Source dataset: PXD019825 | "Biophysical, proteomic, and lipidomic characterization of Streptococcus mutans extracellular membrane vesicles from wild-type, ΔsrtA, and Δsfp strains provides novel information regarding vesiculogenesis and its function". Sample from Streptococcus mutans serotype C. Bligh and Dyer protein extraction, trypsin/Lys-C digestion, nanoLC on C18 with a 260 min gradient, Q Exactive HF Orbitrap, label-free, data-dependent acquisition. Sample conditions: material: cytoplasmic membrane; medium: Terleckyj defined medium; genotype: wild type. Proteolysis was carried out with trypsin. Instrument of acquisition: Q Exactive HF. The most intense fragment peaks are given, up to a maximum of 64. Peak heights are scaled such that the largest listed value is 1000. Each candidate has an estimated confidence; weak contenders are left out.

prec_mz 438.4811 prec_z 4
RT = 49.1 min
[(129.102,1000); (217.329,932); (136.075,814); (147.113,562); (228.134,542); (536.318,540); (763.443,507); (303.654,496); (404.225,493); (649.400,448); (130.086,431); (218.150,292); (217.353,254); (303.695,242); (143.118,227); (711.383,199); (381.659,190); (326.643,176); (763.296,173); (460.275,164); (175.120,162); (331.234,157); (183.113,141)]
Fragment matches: 147.11 -> y(1) | 218.15 -> y(2) | 331.23 -> y(3) | 460.28 -> y(4) | 228.13 -> b(2) | 129.10 -> y(1)-H2O | 130.09 -> y(1)-NH3 | 404.23 -> b(7)-H2O(2+)
ID: INEKKPDDGFFELAK (fairly confident)
PTMs: none
Chemical formula: C80H123N19O25
Precursor mass error: +0.9 ppm
Cleavages seen: 5 of 14
From protein: Single-stranded-DNA-specific exonuclease RecJ (recJ, A0AAX1K3K9)
Species: Streptococcus mutans
Neutral mass: 1749.895 Da
Order taken from the database: I1-N2, E3-F11